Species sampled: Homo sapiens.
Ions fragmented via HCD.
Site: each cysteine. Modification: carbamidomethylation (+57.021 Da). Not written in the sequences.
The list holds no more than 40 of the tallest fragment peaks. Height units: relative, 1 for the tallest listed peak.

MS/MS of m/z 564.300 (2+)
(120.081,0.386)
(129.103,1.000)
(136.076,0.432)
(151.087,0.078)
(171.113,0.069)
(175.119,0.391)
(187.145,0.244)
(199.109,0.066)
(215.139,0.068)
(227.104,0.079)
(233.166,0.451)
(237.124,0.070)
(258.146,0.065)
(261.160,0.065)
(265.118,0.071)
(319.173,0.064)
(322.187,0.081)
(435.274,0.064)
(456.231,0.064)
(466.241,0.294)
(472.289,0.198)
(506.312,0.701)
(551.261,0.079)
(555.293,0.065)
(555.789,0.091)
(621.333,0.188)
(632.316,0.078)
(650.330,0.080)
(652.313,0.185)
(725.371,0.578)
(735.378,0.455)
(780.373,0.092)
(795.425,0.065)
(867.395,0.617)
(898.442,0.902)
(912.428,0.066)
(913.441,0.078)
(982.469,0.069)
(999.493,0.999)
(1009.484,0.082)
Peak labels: 175.119 [y1], 322.187 [y2], 435.274 [y3], 506.312 [y4], 621.333 [y5], 735.378 [y6], 898.442 [y7], 999.493 [y8], 982.469 [y8-NH3], 555.293 [p-H2O^2+], 555.789 [p-NH3^2+], 233.166 [int LF-CO], 237.124 [int TY-CO], 261.160 [int LF], 265.118 [int TY], 120.081 [F immonium], 136.076 [Y immonium]
Peptide: KTYNDALFR [almost certain, 99%]
Modified residues: none
Molecular formula: C51H78N14O15
Theoretical neutral mass: 1126.5771 Da
Explained intensity: 56%
Cleavages seen: 8 of 8